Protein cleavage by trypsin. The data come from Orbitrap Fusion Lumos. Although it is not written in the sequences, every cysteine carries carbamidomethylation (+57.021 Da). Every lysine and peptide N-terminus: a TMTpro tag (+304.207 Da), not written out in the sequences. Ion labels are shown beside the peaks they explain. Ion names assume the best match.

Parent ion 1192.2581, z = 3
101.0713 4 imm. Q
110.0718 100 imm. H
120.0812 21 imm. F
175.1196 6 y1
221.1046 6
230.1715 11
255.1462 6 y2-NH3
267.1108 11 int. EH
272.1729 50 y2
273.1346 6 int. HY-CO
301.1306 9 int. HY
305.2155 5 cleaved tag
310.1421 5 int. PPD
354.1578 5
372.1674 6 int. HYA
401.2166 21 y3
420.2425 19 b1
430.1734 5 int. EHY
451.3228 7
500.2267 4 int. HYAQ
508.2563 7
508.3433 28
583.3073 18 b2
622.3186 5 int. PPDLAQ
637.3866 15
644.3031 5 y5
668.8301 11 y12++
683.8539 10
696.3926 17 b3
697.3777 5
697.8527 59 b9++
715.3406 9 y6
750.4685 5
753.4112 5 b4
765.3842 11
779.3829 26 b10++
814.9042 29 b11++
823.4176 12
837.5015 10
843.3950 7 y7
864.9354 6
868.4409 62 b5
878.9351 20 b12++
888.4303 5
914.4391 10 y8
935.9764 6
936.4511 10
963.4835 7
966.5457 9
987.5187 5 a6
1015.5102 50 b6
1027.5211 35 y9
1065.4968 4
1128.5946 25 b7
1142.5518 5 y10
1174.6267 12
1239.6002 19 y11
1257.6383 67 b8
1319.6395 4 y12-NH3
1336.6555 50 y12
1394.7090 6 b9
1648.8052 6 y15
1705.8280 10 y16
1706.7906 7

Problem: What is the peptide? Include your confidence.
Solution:
#1 DYLGDFIEHYAQLGPSQPPDLAQAQDEPR (confidence 99%)

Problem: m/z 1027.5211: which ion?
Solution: m/z 1027.5211 is labelled y9, which refers to the last 9 residues (LAQAQDEPR), charge 1+.

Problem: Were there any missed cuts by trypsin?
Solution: No.